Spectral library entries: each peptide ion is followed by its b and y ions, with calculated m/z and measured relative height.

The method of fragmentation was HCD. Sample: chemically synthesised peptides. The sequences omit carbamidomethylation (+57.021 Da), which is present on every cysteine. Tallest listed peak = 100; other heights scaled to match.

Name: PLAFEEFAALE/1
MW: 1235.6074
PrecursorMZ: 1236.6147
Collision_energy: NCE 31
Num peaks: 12
148.060 2 y1
211.144 37 b2
261.145 4 y2
282.181 100 b3
429.250 51 b4
558.292 71 b5
679.330 2 y6
687.335 90 b6
834.403 50 b7
905.440 49 b8
976.477 34 b9
1089.562 4 b10

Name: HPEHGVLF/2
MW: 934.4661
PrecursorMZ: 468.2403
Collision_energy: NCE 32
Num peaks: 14
166.086 43 y1
235.119 16 b2
251.114 30 b4^2+
279.170 36 y2
279.625 100 b5^2+
329.159 66 b6^2+
364.162 12 b3
385.701 8 b7^2+
501.220 8 b4
558.242 72 b5
572.319 4 y5
657.310 91 b6
770.394 11 b7
798.414 5 y7

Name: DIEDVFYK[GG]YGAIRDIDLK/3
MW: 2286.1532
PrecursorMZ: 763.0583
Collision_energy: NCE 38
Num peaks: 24
147.113 59 y1
229.118 91 b2
260.197 100 y2
358.161 24 b3
375.224 16 y3
473.188 46 b4
488.308 13 y4
572.256 5 b5
582.325 7 y10^2+
603.335 5 y5
703.394 19 y11^2+
759.436 17 y6
784.925 28 y12^2+
858.459 30 y13^2+
907.994 6 y14^2+
943.557 13 y8
965.507 4 y15^2+
1000.579 78 y9
1030.028 4 y16^2+
1163.642 92 y10
1405.780 32 y11
1568.843 14 y12
1715.911 4 y13
1799.860 7 b14

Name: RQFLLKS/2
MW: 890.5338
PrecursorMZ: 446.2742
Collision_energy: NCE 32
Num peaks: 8
106.050 3 y1
234.145 21 y2
285.167 8 b2
347.229 2 y3
432.235 32 b3
545.319 76 b4
658.404 100 b5
786.498 4 b6

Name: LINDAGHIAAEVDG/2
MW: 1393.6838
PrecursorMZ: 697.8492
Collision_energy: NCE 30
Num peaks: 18
191.066 56 y2
227.175 58 b2
290.135 21 y3
341.218 11 b3
453.246 7 b9^2+
456.245 3 b4
488.764 9 b10^2+
553.285 16 b11^2+
721.363 24 b7
834.447 27 b8
868.416 4 y9
905.484 28 b9
939.453 5 y10
976.521 34 b10
1054.480 6 y11
1105.564 100 b11
1168.523 25 y12
1204.632 17 b12

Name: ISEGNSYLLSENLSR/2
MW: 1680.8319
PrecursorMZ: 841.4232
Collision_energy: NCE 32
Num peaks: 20
175.119 9 y1
201.123 11 b2
262.151 14 y2
375.235 5 y3
387.187 1 b4
489.278 22 y4
501.230 5 b5
588.262 4 b6
618.321 19 y5
705.353 100 y6
751.326 4 b7
818.437 96 y7
864.410 3 b8
931.521 98 y8
1094.584 65 y9
1181.616 51 y10
1295.659 20 y11
1352.680 39 y12
1481.723 12 y13
1568.755 14 y14

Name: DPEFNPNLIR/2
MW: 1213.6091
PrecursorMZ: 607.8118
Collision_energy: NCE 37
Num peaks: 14
175.119 24 y1
213.087 38 b2
288.203 7 y2
306.695 6 y5^2+
342.130 48 b3
401.287 5 y3
489.198 4 b4
515.330 5 y4
550.298 2 y9^2+
603.241 2 b5
612.383 100 y5
726.426 65 y6
873.494 72 y7
1002.537 31 y8

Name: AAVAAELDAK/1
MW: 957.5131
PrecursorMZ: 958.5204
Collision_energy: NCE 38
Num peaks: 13
143.081 37 b2
147.113 22 y1
218.150 52 y2
242.150 100 b3
313.187 54 b4
333.177 28 y3
384.224 20 b5
446.261 21 y4
513.267 12 b6
575.304 9 y5
646.341 7 y6
717.378 6 y7
816.446 2 y8